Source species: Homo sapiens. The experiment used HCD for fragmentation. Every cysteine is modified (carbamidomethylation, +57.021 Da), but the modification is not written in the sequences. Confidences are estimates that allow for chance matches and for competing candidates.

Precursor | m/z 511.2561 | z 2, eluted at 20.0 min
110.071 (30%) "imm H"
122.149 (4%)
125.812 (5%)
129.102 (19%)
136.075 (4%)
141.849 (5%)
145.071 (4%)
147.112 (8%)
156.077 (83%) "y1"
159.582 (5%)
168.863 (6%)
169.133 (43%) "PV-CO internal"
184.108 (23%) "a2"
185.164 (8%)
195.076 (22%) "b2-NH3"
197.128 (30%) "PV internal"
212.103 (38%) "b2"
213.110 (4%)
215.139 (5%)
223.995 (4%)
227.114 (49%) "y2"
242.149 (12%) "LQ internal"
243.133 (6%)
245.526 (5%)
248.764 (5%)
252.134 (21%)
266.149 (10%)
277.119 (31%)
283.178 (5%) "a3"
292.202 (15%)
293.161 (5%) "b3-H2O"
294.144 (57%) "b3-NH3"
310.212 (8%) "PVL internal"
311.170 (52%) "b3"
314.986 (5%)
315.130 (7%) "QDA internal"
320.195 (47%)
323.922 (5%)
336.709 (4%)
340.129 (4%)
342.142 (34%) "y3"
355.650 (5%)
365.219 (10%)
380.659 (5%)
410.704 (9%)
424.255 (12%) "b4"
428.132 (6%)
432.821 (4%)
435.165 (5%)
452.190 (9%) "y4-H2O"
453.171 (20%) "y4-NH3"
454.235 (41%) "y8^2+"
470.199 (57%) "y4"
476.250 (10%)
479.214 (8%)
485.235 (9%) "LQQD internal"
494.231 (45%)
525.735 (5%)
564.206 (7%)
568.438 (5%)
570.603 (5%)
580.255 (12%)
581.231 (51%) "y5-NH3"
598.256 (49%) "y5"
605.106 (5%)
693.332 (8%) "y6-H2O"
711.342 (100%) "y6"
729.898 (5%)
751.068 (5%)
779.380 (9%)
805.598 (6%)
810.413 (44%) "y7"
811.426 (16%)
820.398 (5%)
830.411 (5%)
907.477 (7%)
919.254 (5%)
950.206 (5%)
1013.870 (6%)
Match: NPVLQQDAH
Confidence: near certain, 99%
PTMs: none | Precursor error: -1.2 ppm | Intensity explained: 66% | Protein: CD276 antigen (CD276, Q5ZPR3) | Observed mass: 1020.498 Da | Residues the ladder does not order: none